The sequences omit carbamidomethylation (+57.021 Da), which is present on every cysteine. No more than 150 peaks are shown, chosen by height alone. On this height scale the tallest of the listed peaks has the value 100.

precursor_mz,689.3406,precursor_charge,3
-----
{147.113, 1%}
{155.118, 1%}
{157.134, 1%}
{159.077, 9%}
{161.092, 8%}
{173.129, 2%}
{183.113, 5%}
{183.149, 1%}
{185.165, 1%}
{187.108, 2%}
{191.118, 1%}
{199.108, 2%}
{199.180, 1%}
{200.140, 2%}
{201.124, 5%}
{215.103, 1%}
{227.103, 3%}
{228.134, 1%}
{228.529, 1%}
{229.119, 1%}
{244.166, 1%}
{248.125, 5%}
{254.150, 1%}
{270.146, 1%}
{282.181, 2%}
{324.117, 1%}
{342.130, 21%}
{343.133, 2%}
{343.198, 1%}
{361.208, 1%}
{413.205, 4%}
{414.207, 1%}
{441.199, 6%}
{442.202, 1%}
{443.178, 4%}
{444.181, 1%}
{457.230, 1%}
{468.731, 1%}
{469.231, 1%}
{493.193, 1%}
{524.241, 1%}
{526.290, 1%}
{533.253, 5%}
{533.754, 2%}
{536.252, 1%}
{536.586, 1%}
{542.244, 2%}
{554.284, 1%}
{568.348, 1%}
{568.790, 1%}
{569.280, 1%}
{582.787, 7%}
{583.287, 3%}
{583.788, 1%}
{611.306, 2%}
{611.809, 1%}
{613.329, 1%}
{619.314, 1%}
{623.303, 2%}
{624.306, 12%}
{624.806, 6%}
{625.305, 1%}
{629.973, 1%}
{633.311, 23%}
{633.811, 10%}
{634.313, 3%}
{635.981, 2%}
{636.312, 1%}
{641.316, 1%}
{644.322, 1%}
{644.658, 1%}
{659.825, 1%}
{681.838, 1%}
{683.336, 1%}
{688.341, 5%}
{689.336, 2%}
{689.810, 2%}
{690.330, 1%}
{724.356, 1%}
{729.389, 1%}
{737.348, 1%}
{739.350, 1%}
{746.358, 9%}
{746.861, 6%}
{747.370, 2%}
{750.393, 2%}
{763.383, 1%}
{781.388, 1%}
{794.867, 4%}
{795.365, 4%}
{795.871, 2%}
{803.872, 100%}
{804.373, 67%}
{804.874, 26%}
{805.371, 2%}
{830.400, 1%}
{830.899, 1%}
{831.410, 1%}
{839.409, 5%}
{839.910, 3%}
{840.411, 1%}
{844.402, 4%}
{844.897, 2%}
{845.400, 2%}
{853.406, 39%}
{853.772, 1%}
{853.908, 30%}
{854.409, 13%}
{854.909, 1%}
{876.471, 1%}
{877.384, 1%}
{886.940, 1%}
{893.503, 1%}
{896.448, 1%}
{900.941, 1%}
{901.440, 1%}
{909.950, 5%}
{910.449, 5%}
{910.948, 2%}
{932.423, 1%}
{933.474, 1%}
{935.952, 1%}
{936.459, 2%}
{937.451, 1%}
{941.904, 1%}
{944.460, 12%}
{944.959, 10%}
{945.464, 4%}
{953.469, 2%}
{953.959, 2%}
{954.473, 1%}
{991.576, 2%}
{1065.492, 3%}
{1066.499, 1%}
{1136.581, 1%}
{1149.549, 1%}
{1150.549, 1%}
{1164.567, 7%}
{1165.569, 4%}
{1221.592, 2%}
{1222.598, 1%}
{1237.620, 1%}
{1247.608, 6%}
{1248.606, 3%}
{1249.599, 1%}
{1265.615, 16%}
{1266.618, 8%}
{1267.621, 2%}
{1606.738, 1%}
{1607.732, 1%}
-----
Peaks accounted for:
159.077  internal-SA
161.092  y2
187.108  internal-DV-28
199.108  internal-TP
201.124  a2
215.103  internal-DV
227.103  internal-PE
229.119  b2
248.125  y3
324.117  internal-PED-18
342.130  internal-PED
343.133  internal-PED 13C
343.198  y4-18
361.208  y4
441.199  internal-PEDV
442.202  internal-PEDV 13C
443.178  internal-TPED
444.181  internal-TPED 13C
457.230  b4
468.731  b8^2
469.231  b8^2 13C
533.253  b9^2
533.754  b9^2 13C
554.284  internal-PEDVL
582.787  b10^2
583.287  b10^2 13C
583.788  b10^2 13C2
613.329  b5
624.306  b11-18^2
624.806  b11-18^2 13C
625.305  b11-18^2 13C2
633.311  b11^2
633.811  b11^2 13C
634.313  b11^2 13C2
641.316  internal-PEDVLS
681.838  b12^2
683.336  parent-18^3
689.336  parent^3
737.348  b13-18^2
746.358  b13^2
746.861  b13^2 13C
747.370  b13^2 13C2
750.393  b6
794.867  b14-18^2
795.365  b14-17^2
795.871  b14-17^2 13C
803.872  b14^2
804.373  b14^2 13C
804.874  b14^2 13C2
805.371  b14^2 13C3
844.402  b15-18^2
844.897  b15-18^2 13C
845.400  b15-18^2 13C2
853.406  b15^2
853.908  b15^2 13C
854.409  b15^2 13C2
854.909  b15^2 13C3
900.941  b16-18^2
901.440  b16-18^2 13C
909.950  b16^2
910.449  b16^2 13C
910.948  b16^2 13C2
936.459  b8
944.460  b17-18^2
944.959  b17-18^2 13C
945.464  b17-18^2 13C2
953.469  b17^2
1065.492  b9
1066.499  b9 13C
1164.567  b10
1165.569  b10 13C
1237.620  a11
1247.608  b11-18
1248.606  b11-18 13C
1249.599  b11-18 13C2
1265.615  b11
1266.618  b11 13C
1267.621  b11 13C2
1606.738  b14
1607.732  b14 13C
First choice: DLIDRHGEEVTPEDVLSAA [0.99]
Modified residues: none
Formula: C87H140N24O34
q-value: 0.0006
Precursor neutral mass: 2065.000 Da

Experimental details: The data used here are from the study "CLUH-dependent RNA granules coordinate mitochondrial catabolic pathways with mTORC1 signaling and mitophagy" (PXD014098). Sample from Mus musculus. Proteins extracted in 4% SDS, acetone precipitated, reduced/alkylated, LysC/trypsin digested, SDB-RPS StageTip desalted; Easy nLC 1000 with 50 cm C18 column, 240 min gradient, Q Exactive Plus DDA top10 HCD; MaxQuant LFQ. Protease used: trypsin. Fragment ions were generated by HCD.